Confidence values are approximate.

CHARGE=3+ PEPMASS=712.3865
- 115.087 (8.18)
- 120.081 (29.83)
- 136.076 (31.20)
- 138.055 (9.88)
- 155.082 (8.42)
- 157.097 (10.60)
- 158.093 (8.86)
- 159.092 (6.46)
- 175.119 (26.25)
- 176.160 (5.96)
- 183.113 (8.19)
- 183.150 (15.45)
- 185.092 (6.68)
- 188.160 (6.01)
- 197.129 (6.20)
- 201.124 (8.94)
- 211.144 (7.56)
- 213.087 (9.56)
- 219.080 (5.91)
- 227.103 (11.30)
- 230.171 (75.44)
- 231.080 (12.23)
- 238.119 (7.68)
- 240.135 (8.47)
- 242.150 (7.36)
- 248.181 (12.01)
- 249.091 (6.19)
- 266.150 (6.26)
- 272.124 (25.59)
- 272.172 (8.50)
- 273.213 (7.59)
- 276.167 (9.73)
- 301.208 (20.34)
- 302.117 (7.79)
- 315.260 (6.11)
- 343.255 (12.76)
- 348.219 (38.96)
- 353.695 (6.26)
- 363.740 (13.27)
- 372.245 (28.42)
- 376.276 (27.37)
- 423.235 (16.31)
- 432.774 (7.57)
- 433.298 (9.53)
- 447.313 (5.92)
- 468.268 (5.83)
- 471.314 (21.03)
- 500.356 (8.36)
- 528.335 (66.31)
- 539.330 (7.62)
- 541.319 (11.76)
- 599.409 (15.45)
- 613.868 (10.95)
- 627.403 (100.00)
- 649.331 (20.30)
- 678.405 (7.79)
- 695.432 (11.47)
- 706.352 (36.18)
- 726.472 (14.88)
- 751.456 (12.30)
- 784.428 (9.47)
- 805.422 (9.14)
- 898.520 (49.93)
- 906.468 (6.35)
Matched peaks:
- b5+, 627.403
- whole tag, 230.171
- b4+, 528.335
- b8+, 898.520
- y6+, 706.352
- F immonium, 120.081
- b2+, 372.245
- y1+, 175.119
- internal VGD, 272.124
- b3+, 471.314
- b1+, 301.208
- y5+, 649.331
- y3+, 423.235
- a5+, 599.409
- b6+, 726.472
- internal M[Oxidation]T-H2O, 231.080
- internal PE, 227.103
- internal VG, 157.097
- y2+, 276.167
- y7+, 805.422
- internal TV, 201.124
- y1-NH3+, 158.093
- internal GP, 155.082
- internal TV-H2O, 183.113
- a1+, 273.213
- y8+, 906.468
- internal M[Oxidation]T, 249.091
- internal AM[Oxidation], 219.080
Proposed sequence: [TMT6plex]-AAVGVVGDLAM[Oxidation]TVGPEFTR
Conf.: near certain, 99%
Modified residues: a TMT 6/10/11-plex tag on the N-terminus and oxidation on M11; Calculated mass: 2134.1295 Da; Precursor error: +3.8 ppm; Matched intensity: 63%

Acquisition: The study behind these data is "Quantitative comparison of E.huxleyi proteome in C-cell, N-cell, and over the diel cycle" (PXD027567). Species: Emiliania huxleyi. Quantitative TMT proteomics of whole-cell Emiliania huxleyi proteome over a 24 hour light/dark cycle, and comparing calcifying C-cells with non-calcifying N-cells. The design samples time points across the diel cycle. Protease used: trypsin. Instrument and fragmentation method: Q Exactive HF, HCD.